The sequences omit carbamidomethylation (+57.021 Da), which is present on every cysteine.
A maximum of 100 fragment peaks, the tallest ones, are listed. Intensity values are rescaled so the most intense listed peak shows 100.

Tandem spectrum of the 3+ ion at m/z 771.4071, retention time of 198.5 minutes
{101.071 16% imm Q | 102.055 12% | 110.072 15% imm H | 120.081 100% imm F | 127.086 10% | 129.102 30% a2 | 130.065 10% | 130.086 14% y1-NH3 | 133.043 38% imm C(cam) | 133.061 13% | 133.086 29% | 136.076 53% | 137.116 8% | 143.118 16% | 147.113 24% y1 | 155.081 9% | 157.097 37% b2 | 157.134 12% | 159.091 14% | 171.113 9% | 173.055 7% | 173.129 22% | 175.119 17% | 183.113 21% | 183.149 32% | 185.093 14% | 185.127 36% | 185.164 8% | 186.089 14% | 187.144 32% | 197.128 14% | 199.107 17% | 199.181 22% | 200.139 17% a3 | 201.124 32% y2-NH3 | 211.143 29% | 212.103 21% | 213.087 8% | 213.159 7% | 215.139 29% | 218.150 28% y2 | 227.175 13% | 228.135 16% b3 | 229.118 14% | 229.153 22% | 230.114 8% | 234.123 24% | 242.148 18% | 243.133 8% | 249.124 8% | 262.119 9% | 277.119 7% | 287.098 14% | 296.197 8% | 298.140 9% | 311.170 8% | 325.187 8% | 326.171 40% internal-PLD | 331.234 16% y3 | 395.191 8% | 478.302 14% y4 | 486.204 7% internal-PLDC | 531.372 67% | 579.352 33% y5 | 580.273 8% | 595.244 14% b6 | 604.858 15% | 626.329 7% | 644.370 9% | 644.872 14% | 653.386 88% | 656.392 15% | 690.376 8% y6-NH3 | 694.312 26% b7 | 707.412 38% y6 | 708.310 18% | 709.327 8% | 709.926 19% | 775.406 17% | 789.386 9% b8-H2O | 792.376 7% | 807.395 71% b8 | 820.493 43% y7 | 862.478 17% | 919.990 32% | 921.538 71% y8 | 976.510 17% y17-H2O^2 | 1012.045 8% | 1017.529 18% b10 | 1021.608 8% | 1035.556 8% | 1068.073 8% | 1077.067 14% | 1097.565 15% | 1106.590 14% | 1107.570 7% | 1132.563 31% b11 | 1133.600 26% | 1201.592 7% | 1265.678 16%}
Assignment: VGADN[+0.9840]HVLPLDCVTLQTFLAK
Confidence: 99%
Modifications: deamidation on N5; Theoretical neutral mass: 2311.1882 Da; Precursor mass error: +4.9 ppm; Matched intensity: 41%; From protein: Glycogen debranching enzyme (AGL, P35573); Protein positions: 115-135; Taxon: Homo sapiens; Measured neutral mass: 2311.199 Da; Residues whose order the peaks leave open: V1-G2, D4-H6, P9-L10, C12-V13

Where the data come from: Sample organism: Homo sapiens. The sample: material: breast tumour tissue (FFPE) spiked with super-SILAC mix. Peptides were generated by digestion with trypsin. Dissociation method: HCD.